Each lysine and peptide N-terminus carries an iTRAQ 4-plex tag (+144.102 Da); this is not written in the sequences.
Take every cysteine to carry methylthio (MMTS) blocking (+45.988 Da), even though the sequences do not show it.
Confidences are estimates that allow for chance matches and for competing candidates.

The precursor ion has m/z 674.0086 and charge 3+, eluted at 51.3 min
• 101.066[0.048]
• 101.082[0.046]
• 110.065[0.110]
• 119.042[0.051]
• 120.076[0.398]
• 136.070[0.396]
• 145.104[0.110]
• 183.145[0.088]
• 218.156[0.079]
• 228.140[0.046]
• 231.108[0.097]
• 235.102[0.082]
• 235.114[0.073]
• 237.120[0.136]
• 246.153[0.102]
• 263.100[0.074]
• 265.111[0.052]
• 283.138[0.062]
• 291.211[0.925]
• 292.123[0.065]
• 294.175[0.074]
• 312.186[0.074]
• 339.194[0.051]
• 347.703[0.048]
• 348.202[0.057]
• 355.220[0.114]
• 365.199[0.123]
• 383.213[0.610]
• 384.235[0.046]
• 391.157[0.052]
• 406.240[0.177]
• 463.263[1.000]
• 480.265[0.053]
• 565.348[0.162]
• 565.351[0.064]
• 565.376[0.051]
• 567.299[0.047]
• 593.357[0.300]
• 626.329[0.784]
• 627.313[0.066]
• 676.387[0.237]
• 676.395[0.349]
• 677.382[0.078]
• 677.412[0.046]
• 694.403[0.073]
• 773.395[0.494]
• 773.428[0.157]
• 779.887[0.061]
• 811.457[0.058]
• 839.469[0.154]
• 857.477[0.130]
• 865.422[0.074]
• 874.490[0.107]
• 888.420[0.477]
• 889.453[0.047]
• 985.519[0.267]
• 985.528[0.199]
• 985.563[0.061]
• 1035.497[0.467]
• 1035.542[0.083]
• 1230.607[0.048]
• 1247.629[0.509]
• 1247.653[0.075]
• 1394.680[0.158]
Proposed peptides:
* THPLTYQFDFYGDK, probability 99%
PTMs: only the fixed ones | Chemical formula: C90[13C]6H134N20[15N]2O26 | Error: +2.9 ppm | Explained intensity: 64% | Backbone bonds with an ion: 13 of 13
Interpreted peaks: b1 = 246.153 | y1 = 291.211 | b5²⁺ = 347.703 | internal-HPL = 348.202 | a2 = 355.220 | b2-H2O = 365.199 | b2 = 383.213 | y2 = 406.240 | y3 = 463.263 | b3 = 480.265 | b4 = 593.357 | y4 = 626.329 | b5-H2O = 676.387 | b5 = 694.403 | y5 = 773.395 | b6-H2O = 839.469 | b6 = 857.477 | y6 = 888.420 | b7 = 985.519 | y7 = 1035.497 | b9-NH3 = 1230.607 | b9 = 1247.629 | b10 = 1394.680

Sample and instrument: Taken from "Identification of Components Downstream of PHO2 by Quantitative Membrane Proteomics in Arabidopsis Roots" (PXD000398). Species of origin: Arabidopsis thaliana. Sample details: material: root; fraction: SCX fraction 48. The protease here was trypsin. Acquisition was done on TripleTOF 5600.